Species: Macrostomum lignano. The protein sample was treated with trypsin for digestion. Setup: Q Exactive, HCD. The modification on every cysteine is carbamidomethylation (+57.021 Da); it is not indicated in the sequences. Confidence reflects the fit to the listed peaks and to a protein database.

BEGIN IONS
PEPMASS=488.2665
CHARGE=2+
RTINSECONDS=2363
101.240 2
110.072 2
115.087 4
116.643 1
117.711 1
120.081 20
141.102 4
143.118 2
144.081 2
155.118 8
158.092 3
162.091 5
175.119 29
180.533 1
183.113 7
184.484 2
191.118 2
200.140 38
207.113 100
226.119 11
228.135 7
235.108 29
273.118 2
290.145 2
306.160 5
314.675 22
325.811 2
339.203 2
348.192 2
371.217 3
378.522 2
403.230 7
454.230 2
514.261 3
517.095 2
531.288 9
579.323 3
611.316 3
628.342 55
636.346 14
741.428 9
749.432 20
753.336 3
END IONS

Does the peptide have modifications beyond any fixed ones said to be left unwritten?
Negative.

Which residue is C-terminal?
R, that is, arginine.

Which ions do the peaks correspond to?
y1 +R at 175.119; y2 +D at 290.145; y3 +L at 403.230; y4 +Q at 531.288; y5 +P at 628.342; y5(2+) at 314.675; y6 +L at 741.428; y6(2+) at 371.217; b2 +SF at 235.108; b3 +L at 348.192; y1-NH3 at 158.092; y2-NH3 at 273.118; y4-NH3 at 514.261; y5-NH3 at 611.316; y5-NH3(2+) at 306.160; a2 at 207.113; internal PQ at 226.119; internal LPQ at 339.203; internal PQLD at 454.230; imm(F) at 120.081

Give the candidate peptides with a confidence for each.
SFLPQLDR
Chance of being right: 99%

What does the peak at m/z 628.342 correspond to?
The ion y5 gives the peak at m/z 628.342; it corresponds to the last 5 residues (PQLDR), charge 1+.

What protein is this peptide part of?
10 kDa heat shock protein, mitochondrial (BOX15_Mlig009160g1, A0A267GPG5), residues 16 to 23.

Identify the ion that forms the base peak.
That peak, m/z 207.113, is a2: the first 2 residues (SF), charge 1+, minus CO.